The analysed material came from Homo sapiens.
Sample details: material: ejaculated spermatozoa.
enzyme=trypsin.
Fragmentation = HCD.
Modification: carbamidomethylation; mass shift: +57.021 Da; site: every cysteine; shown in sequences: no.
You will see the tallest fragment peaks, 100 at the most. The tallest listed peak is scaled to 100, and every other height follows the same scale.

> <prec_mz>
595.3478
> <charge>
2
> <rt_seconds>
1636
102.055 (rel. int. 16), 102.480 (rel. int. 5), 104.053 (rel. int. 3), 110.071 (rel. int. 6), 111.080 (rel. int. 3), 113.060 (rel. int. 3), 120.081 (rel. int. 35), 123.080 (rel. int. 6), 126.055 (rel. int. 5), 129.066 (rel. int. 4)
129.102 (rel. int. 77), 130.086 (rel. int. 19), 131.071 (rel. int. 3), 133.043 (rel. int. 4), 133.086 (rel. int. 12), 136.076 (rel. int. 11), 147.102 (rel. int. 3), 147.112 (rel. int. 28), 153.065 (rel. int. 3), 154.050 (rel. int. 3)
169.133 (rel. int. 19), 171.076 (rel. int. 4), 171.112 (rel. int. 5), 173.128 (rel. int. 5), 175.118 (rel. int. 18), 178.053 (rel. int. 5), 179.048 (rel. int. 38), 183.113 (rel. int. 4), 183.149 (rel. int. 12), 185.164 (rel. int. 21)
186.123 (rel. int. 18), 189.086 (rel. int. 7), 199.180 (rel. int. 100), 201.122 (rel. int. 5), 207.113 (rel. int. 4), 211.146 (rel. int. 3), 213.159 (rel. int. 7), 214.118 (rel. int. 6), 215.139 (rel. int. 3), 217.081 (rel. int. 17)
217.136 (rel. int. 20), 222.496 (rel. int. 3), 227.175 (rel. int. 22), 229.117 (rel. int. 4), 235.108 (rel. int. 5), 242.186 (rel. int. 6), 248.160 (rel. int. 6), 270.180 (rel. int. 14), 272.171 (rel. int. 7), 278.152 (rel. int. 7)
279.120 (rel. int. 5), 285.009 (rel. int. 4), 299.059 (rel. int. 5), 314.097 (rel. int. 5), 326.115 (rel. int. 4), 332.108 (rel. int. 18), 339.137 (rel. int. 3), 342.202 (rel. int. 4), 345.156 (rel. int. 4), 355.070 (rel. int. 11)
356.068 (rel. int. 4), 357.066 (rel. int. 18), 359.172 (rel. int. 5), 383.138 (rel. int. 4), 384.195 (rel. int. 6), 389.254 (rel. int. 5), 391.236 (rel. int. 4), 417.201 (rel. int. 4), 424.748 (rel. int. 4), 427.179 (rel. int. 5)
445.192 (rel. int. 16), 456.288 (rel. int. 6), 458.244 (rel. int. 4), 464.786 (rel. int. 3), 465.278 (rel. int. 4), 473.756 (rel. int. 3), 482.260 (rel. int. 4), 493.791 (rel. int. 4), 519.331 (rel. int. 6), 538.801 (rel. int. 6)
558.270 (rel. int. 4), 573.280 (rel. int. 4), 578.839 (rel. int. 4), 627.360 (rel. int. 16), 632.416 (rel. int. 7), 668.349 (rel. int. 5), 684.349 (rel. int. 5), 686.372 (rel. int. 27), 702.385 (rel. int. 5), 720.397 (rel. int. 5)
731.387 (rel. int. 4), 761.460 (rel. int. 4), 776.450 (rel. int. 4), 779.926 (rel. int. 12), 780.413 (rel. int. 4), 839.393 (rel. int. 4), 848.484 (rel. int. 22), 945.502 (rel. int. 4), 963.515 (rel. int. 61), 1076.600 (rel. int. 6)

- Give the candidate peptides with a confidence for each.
  LLDSEIKIMK, 99%

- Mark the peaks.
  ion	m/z
imm E	102.055
imm M	104.053
y1-H2O	129.102
y1-NH3	130.086
y1	147.112
a2	199.180
b2	227.175
y2	278.152
DSE-H2O internal	314.097
DSE internal	332.108
b3	342.202
y3	391.236
y7²⁺	424.748
LDSE internal	445.192
y8²⁺	482.260
y4	519.331
y9²⁺	538.801
b5	558.270
y5	632.416
y6	761.460
y7	848.484
y8-H2O	945.502
y8	963.515
y9	1076.600

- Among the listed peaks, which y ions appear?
  y1, y2, y3, y4, y5, y6, y7, y8 and y9.